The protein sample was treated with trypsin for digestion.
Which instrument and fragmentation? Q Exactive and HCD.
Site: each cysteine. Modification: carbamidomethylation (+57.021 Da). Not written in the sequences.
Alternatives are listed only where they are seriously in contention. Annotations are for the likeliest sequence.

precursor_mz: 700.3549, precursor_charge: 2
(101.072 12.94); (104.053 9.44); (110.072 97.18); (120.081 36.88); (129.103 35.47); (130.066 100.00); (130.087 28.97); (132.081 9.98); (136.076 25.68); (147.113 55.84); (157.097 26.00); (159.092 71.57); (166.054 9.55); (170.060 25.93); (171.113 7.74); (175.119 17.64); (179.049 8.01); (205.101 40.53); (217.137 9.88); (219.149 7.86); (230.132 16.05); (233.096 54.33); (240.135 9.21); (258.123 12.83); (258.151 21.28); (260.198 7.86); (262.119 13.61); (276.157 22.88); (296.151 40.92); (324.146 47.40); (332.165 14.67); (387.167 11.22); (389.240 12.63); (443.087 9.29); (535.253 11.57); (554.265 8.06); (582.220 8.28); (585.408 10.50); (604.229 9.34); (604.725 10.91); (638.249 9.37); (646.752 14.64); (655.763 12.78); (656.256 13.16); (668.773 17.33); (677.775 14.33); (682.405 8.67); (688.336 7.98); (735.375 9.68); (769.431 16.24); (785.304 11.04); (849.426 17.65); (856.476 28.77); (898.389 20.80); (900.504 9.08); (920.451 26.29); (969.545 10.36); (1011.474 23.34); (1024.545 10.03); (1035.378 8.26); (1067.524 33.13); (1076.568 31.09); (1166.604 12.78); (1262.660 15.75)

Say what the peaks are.
mz,ion
110.072,imm(H)
129.103,y1-H2O
130.087,y1-NH3
147.113,y1
159.092,imm(W)
276.157,y2
296.151,a2
324.146,b2
389.240,y3
785.304,b6
898.389,b7
1011.474,b8
1076.568,y9

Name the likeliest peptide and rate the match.
HWSDVCLLIEK
Assignment confidence: 99%